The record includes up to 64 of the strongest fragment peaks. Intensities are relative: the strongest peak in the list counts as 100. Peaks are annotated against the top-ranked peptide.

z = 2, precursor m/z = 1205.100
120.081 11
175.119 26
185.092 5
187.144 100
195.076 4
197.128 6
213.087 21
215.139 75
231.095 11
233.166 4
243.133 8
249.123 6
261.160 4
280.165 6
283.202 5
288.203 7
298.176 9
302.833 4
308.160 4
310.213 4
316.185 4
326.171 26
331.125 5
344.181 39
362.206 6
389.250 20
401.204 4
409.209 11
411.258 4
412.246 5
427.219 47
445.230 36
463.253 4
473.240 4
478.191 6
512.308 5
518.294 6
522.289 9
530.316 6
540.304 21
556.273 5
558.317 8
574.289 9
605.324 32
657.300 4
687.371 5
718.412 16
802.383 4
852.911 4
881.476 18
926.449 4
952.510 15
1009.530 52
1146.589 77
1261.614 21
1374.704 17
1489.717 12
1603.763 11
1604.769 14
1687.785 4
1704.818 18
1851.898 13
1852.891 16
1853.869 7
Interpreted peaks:
175.119 y1 +R
288.203 y2 +I
389.250 y3 +T
518.294 y4 +E
605.324 y5 +S
718.412 y6 +I
881.476 y7 +Y
952.510 y8 +A
1009.530 y9 +G
1146.589 y10 +H
1261.614 y11 +D
1374.704 y12 +L
1489.717 y13 +D
1603.763 y14 +N
802.383 y14++
1704.818 y15 +T
852.911 y15++
1851.898 y16 +F
926.449 y16++
215.139 b2 +TI
344.181 b3 +E
445.230 b4 +T
558.317 b5 +L
1687.785 y15-NH3
197.128 b2-H2O
326.171 b3-H2O
427.219 b4-H2O
540.304 b5-H2O
687.371 b6-H2O
187.144 a2
316.185 a3
530.316 a5
213.087 internal ET-H2O
231.095 internal ET
233.166 internal LF-CO
243.133 internal IE
249.123 internal FT
261.160 internal LF
331.125 internal TND
362.206 internal TLF
463.253 internal TLFT
478.191 internal FTND
120.081 F immonium
1604.769 y14 isotope
1852.891 y16 isotope
Assignment: TIETLFTNDLDHGAYISETIR 0.99
PTMs: none; Chemical formula: C106H165N27O37; Theoretical neutral mass: 2408.1860 Da; Intensity explained: 89%; Cleavages seen: 19 of 20; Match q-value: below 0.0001; Source protein: DNA-directed RNA polymerase subunit beta (rpoB, B4EYU9); Position in protein: 332-352; Protein's organism: Proteus mirabilis; Measured neutral mass: 2408.185 Da

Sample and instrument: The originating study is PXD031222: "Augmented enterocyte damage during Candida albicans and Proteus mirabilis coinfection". Species listed for the study: Candida albicans and Proteus mirabilis HI4320. Experimental condition: strain: HI4320; medium: KBM cell culture medium; treatment: none (unconditioned medium); time: 5 h. Protease: trypsin. Note that the instrument was Q Exactive HF.